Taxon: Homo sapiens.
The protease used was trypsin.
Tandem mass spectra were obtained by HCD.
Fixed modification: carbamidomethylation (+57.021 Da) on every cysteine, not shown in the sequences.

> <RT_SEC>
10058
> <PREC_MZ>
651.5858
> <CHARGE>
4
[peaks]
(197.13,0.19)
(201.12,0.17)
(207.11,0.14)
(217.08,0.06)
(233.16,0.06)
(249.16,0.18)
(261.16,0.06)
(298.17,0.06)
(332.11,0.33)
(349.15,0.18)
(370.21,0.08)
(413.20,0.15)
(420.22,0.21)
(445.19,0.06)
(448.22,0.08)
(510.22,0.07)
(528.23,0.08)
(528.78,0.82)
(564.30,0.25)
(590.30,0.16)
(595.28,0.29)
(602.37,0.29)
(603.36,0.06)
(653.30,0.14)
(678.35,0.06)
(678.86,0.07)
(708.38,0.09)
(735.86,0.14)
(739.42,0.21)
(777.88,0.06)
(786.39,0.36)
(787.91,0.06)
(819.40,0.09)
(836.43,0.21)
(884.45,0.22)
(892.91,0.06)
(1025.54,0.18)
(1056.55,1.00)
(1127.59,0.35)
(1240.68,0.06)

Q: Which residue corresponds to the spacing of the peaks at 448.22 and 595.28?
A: A residue mass of 147.07, that of phenylalanine (F), matches the observed gap of 147.06.

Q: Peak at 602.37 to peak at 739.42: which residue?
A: A residue mass of 137.06, that of histidine (H), matches the observed gap of 137.05.

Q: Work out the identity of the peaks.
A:
* 197.13 = internal-PV
* 201.12 = internal-VT
* 207.11 = a2
* 217.08 = internal-TD
* 233.16 = internal-FL-CO
* 261.16 = internal-FL
* 298.17 = internal-PVT
* 332.11 = internal-TDD
* 349.15 = b3
* 370.21 = y6^2
* 413.20 = internal-PVTD
* 420.22 = a4
* 445.19 = internal-TDDI
* 448.22 = b4
* 528.23 = internal-PVTDD
* 528.78 = y9^2
* 564.30 = y10^2
* 595.28 = b5
* 602.37 = y5
* 678.35 = y12^2
* 678.86 = y12^2 iso1
* 735.86 = y13^2
* 739.42 = y6
* 777.88 = y14-NH3^2
* 786.39 = y14^2
* 819.40 = b7-NH3
* 836.43 = b7
* 884.45 = y16^2
* 1056.55 = y9
* 1127.59 = y10
* 1240.68 = y11

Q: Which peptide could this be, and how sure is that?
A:
  YANVFLQPVTDDIAPGYHSIVQR (0.99)

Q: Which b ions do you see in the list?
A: b3, b4, b5 and b7.

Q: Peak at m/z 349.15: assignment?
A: Identity of m/z 349.15: b3 - the first 3 residues (YAN), charge 1+.